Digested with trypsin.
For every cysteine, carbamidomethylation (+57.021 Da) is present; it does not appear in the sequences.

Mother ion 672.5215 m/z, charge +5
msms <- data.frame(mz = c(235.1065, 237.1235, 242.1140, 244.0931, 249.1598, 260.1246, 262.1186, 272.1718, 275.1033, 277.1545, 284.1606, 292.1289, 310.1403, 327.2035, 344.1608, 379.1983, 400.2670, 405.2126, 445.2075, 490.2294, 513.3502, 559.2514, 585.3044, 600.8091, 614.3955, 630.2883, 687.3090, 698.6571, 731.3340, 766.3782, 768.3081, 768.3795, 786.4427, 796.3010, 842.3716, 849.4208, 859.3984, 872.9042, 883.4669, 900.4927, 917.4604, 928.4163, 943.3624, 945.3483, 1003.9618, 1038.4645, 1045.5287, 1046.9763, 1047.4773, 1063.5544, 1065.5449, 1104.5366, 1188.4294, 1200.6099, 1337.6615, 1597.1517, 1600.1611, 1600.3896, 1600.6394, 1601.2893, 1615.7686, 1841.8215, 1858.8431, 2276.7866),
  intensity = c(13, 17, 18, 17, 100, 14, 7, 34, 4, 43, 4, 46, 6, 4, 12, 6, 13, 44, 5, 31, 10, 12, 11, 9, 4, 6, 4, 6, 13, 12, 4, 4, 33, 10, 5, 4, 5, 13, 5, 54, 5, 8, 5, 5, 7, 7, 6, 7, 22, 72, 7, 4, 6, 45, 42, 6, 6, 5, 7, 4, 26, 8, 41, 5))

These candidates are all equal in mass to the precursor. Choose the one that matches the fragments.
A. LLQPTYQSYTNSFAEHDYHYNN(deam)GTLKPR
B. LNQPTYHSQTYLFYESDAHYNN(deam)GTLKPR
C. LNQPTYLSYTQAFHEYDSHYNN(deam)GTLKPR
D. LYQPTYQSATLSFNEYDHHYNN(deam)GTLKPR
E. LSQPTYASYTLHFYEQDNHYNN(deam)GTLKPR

Candidate D: LYQPTYQSATLSFNEYDHHYNN(deam)GTLKPR. Matched b and y ions stand at 11 for A, 9 for B, 10 for C, 17 for D and 9 for E.

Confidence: 95%
What each peak is: 249.1598 (a2+) | 1063.5544 (y9+) | 900.4927 (y8+) | 292.1289 (int(YQ)) | 1200.6099 (y10+) | 405.2126 (b3+) | 277.1545 (b2+) | 1337.6615 (y11+) | 1858.8431 (y15+) | 272.1718 (y2+) | 786.4427 (y7+) | 490.2294 (int(YQPT)) | 1615.7686 (y13+) | 242.1140 (int(SAT-H2O)) | 244.0931 (int(NE)) | 260.1246 (int(SAT)) | 400.2670 (y3+) | 235.1065 (int(SF)) | 872.9042 (y14++) | 766.3782 (b6+) | 585.3044 (b5-H2O+) | 513.3502 (y4+) | 600.8091 (y10++) | 1841.8215 (y15-NH3+) | 1046.9763 (y17++) | 1038.4645 (y17-NH3++) | 262.1186 (int(FN)) | 883.4669 (y8-NH3+) | 614.3955 (y5+)